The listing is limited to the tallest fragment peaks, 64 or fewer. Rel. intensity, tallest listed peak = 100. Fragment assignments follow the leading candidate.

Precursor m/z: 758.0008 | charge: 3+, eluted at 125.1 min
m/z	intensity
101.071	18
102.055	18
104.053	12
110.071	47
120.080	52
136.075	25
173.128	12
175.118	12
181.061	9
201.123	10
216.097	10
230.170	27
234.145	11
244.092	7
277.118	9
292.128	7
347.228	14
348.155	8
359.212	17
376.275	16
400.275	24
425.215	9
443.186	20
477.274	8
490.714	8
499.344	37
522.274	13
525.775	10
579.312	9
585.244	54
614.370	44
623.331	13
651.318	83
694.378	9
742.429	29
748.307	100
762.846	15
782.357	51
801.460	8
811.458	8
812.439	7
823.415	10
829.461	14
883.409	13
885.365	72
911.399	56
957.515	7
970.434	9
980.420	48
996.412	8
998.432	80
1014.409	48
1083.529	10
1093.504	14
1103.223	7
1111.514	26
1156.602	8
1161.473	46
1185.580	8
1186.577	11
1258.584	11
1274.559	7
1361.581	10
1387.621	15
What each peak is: 175.118 is y1 +R, 425.215 is y3 +YS, 585.244 is y4 +C[+57.0215], 748.307 is y5 +Y, 885.365 is y6 +H, 443.186 is y6^2+, 1014.409 is y7 +E, 1161.473 is y8 +F, 1274.559 is y9 +L, 1361.581 is y10 +S, 359.212 is b1 +[+229.1629]-E, 522.274 is b2 +Y, 651.318 is b3 +E, 782.357 is b4 +M, 911.399 is b5 +E, 998.432 is b6 +S, 1111.514 is b7 +L, 1258.584 is b8 +F, 1387.621 is b9 +E, 762.846 is b10^2+ +H, 980.420 is b6-18, 1093.504 is b7-18, 883.409 is a5, 970.434 is a6, 173.128 is int(SL-28), 201.123 is int(SL), 277.118 is int(FE), 102.055 is Imm-E, 104.053 is Imm-M, 110.071 is Imm-H, 120.080 is Imm-F, 136.075 is Imm-Y, 230.170 is whole tag
Top candidate: [+229.1629]-EYEMESLFEHYC[+57.0215]YSR
Chance of being right: 99%
Modifications: a TMT 6/10/11-plex tag on the N-terminus and carbamidomethylation on C12
Calculated monoisotopic mass: 2270.9815 Da
Precursor error: -0.4 ppm
Share of listed intensity explained: 72%
Bond coverage: 13 of 14
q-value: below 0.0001
Measured neutral mass: 2270.981 Da
Order not shown by the fragments: Y13-S14

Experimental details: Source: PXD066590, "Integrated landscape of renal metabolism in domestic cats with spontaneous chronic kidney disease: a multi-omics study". This one is from Felis catus. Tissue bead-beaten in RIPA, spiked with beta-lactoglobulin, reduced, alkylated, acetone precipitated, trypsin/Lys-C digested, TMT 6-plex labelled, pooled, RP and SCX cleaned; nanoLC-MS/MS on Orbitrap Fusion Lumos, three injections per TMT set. Sample details: material: kidney cortex. Proteins were digested with trypsin. Recorded on Orbitrap Fusion Lumos.